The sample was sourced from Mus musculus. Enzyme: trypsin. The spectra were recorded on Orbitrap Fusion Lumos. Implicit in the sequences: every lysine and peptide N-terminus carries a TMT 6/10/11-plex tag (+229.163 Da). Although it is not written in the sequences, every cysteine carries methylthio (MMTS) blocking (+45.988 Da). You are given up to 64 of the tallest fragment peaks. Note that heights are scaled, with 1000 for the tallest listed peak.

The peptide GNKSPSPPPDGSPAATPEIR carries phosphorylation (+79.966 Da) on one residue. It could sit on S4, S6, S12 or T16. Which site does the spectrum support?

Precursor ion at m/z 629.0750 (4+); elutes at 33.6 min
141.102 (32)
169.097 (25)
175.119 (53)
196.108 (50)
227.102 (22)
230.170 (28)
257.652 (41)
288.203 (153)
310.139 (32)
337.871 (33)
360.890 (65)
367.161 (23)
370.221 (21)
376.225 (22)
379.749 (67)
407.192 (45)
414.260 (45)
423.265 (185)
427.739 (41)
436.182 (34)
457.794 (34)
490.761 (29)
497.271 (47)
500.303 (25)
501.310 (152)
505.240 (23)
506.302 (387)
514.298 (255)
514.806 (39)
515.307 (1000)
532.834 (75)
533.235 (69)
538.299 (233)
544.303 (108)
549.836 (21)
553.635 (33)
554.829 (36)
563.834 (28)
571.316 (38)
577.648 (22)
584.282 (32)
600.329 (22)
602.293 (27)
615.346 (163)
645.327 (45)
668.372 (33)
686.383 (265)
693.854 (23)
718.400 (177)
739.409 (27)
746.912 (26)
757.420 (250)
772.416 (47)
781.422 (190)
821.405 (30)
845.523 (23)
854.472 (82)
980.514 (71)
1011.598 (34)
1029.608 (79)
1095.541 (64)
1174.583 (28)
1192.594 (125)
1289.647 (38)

The modified site is S12, giving GNKSPSPPPDGS[+79.9663]PAATPEIR. The fragment evidence, y5 at 615.346, y6 at 686.383 and y7 at 757.420, agrees with S12 but not with T16. Take b6++ at 515.307, b10++ at 718.400 and b6 at 1029.608: this evidence fits S12 and not S6. With the modification on S12 there is a fit to b4++ at 423.265, b6++ at 515.307 and b10++ at 718.400; with it on S4 there is not.

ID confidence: 99%
Assignments:
- 175.119: y1
- 288.203: y2
- 514.298: y4
- 257.652: y4++
- 615.346: y5
- 686.383: y6
- 757.420: y7
- 854.472: y8
- 427.739: y8++
- 379.749: b3++
- 845.523: b4
- 423.265: b4++
- 1029.608: b6
- 515.307: b6++
- 563.834: b7++
- 718.400: b10++
- 746.912: b11++
- 497.271: y4-NH3
- 668.372: y6-H2O
- 739.409: y7-H2O
- 980.514: y10-H3PO4
- 490.761: y10-H3PO4++
- 1095.541: y11-H3PO4
- 1192.594: y12-H3PO4
- 1289.647: y13-H3PO4
- 645.327: y13-H3PO4++
- 693.854: y14-H3PO4++
- 414.260: b4-H2O++
- 1011.598: b6-H2O
- 506.302: b6-H2O++
- 554.829: b7-H2O++
- 781.422: b12-H3PO4++
- 821.405: b12-H2O++
- 141.102: internal PA-CO
- 169.097: internal PA
- 227.102: internal PE
- 310.139: internal PPD
- 367.161: internal PPDG
- 407.192: internal PPPD
- 230.170: cleaved tag